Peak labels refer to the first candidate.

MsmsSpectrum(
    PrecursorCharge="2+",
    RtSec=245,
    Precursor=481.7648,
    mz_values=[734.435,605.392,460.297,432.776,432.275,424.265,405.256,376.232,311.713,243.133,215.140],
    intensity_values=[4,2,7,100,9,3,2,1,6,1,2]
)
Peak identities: 243.13 = b2; 405.26 = b3; 460.30 = y4-98; 311.71 = y5-98^2+; 376.23 = y6-98^2+; 215.14 = a2; 432.78 = parent-98^2+
Leading candidate: IER[Label:13C(6)]PIS[Phospho]R[Label:13C(6)]
Estimated probability: 99%
Chemical formula: C25[13C]12H68N13O14P
Error: +0.2 ppm
Backbone bonds with an ion: 2 of 6
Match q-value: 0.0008
Residues the ladder does not order: I1-E2, P4-R7

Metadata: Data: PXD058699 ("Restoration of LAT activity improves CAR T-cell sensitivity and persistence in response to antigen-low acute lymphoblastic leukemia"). The material is from Homo sapiens. SDS/TCEP lysis, SP3 digestion with Lys-C/trypsin, TiO2 then Fe-NTA phosphopeptide enrichment, high-pH C18 fractionation into 12 concatenated fractions; SILAC (light/medium/heavy) analysed on Q Exactive HF-X. Conditions of this sample: strain: Jurkat (CD22BBz CAR clone) co-incubated with NALM6; material: cells; time: 15 min co-incubation; extract: phosphopeptides (TiO2 and Fe-NTA enrichment); fraction: high pH fraction 5. The digest was prepared with trypsin. The fragmentation method was HCD, and the measurements were made on Q Exactive HF-X.